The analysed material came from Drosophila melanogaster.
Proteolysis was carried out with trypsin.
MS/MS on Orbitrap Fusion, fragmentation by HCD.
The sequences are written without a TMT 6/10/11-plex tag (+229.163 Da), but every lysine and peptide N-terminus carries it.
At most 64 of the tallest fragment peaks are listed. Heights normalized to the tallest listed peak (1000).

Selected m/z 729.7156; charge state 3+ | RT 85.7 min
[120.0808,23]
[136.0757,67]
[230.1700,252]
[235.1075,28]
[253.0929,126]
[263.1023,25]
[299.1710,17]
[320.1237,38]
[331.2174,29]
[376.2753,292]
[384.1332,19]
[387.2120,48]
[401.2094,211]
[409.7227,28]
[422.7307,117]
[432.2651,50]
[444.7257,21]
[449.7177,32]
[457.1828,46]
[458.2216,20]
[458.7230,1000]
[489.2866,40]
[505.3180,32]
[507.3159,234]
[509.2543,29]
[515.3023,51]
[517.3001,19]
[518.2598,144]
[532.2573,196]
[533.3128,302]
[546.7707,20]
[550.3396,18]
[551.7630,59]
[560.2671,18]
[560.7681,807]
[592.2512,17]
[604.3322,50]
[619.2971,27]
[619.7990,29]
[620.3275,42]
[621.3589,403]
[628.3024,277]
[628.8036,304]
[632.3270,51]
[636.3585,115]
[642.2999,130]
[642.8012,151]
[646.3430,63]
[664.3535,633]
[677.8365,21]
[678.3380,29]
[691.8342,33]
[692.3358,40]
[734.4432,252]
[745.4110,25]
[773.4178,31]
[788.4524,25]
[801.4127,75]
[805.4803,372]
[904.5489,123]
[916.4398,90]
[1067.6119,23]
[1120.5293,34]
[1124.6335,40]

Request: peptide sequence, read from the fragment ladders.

Precursor m/z 729.7156 at 3+ works out to 2186.125 Da neutral mass.

y fragments, read from the C-terminus, starting with one water and one proton (19.018):
y1 376.2753: +357.2575 = K(+229.16)
y2 507.3159: +131.0406 = M
y3 621.3589: +114.0430 = N
y4 734.4432: +113.0843 = L/I
y5 805.4803: +71.0371 = A
y6 904.5489: +99.0686 = V
y7 1067.6119: +163.0630 = Y
y8 1124.6335: +57.0216 = G
From the last y ion to the intact peptide (MH+): 1062.50 = unidentified residues

b ladder (N-terminus first), start = proton (1.007):
b1 331.2174: +330.2101 = T with the terminal +229.16
b2 432.2651: +101.0477 = T
b3 533.3128: +101.0477 = T
b4 664.3535: +131.0407 = M
b5 801.4127: +137.0592 = H
b6 916.4398: +115.0271 = D
b8 1120.5293: +204.0895 = a gap that fits F + G (order open)

The complement of y 1124.6335 lies 147.07 from b 916.4398: F

The matching sequence is TTTMHDFGYVALNMK, which has a calculated mass of 2186.127 Da. Caveat: nothing in these steps tells L from I.

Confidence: 99%
Peak assignments: imm F = 120.0808, imm Y = 136.0757, whole tag = 230.1700, int(DF-CO) = 235.1075, int(HD) = 253.0929, int(DF) = 263.1023, int(ALN) = 299.1710, int(DFG) = 320.1237, b_1 = 331.2174, y_1 = 376.2753, int(MHD) = 384.1332, b_5^2+ = 401.2094, b_2 = 432.2651, b_6-H2O^2+ = 449.7177, int(HDFG) = 457.1828, b_6^2+ = 458.7230, a_3 = 505.3180, y_2 = 507.3159, b_3-H2O = 515.3023, b_7^2+ = 532.2573, b_3 = 533.3128, b_8-H2O^2+ = 551.7630, b_8^2+ = 560.7681, y_3-NH3 = 604.3322, y_3 = 621.3589, y_9^2+ = 636.3585, b_9^2+ = 642.2999, b_9^2+ 13C = 642.8012, b_4-H2O = 646.3430, b_4 = 664.3535, b_10^2+ = 691.8342, b_10^2+ 13C = 692.3358, y_4 = 734.4432, a_5 = 773.4178, y_5-NH3 = 788.4524, b_5 = 801.4127, y_5 = 805.4803, y_6 = 904.5489, b_6 = 916.4398, y_7 = 1067.6119, b_8 = 1120.5293, y_8 = 1124.6335